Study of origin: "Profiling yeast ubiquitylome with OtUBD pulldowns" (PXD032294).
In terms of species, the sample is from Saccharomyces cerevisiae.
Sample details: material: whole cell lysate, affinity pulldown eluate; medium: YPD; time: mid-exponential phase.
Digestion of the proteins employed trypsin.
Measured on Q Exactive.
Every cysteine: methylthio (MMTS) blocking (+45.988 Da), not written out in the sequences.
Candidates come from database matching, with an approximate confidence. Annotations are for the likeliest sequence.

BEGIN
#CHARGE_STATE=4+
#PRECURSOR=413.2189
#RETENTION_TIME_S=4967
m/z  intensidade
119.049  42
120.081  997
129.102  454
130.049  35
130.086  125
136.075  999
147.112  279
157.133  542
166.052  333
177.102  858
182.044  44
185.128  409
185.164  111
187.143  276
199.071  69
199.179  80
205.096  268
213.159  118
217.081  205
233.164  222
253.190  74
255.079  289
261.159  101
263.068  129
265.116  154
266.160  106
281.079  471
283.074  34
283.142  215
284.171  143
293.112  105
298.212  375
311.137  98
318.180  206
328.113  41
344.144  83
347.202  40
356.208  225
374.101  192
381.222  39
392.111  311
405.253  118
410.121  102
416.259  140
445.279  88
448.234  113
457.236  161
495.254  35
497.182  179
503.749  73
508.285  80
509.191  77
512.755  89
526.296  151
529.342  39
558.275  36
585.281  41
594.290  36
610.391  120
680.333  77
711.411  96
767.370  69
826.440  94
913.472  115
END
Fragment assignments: immonium F at 120.081; y1-H2O at 129.102; y1-NH3 at 130.086; immonium Y at 136.075; y1 at 147.112; a2 at 157.133; b2 at 185.128; int(ES-H2O) at 199.071; int(ES) at 217.081; int(IF-CO) at 233.164; int(IF) at 261.159; int(YE-CO) at 265.116; y2-H2O at 266.160; int(FY-CO) at 283.142; y2 at 284.171; int(YE) at 293.112; b3 at 298.212; int(FY) at 311.137; y6-H2O++ at 347.202; y6++ at 356.208; b4 at 445.279; y8-H2O++ at 448.234; y8++ at 457.236; y4-H2O at 508.285; y9-H2O++ at 512.755; y4 at 526.296; y10-H2O++ at 594.290; y6 at 711.411; y7 at 826.440; y8 at 913.472
Ranked matches:
* AIIFYESN[+0.9840]GKLEHK (99%)
Precursor mass error: +0.3 ppm; Intensity explained: 57%; Cleavages seen: 9 of 13; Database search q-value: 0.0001; From protein: Alcohol dehydrogenase 2 (ADH2, P00331); Position in protein: 9-22; Neutral mass: 1648.846 Da; Order not fixed by the main ion series: A1-I2, Y5-E6, G9-K10, L11-E12